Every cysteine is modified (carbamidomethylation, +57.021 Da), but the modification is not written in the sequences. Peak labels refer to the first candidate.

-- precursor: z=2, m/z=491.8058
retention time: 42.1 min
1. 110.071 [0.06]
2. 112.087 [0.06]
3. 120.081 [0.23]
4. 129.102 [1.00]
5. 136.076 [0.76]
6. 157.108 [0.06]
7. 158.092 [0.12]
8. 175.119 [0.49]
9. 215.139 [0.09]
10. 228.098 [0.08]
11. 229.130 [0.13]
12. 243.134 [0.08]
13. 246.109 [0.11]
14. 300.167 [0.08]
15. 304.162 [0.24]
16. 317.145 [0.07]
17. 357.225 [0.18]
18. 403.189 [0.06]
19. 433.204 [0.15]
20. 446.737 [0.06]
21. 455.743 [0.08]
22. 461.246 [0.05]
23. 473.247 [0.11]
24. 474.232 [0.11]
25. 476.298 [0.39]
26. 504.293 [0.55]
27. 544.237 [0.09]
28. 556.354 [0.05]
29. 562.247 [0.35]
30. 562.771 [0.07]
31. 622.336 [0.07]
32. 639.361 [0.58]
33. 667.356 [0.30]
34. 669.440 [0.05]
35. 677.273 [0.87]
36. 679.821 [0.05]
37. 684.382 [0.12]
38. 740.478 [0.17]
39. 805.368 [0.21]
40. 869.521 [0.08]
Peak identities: 556.354 -> y5, 669.440 -> y6, 740.478 -> y7, 869.521 -> y8, 243.134 -> b2, 129.102 -> y1-18, 215.139 -> a2, 112.087 -> Imm-R-17
Suggested sequence: IEAIVRPGK - 0.90
Molecular formula: C44H79N13O12; Monoisotopic mass: 981.5971 Da; Precursor mass error: -0.1 ppm; Explained intensity: 19%; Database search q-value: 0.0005
Probable second peptide in the scan: RLSFYKDEEER (3+, m/z 491.24): 175.119 -> y1, 304.162 -> y2, 357.225 -> b3, 433.204 -> y3, 504.293 -> b4, 562.247 -> y4, 667.356 -> b5, 677.273 -> y5, 805.368 -> y6

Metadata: Protease: trypsin. Instrument and fragmentation method: Orbitrap Exploris 480, HCD.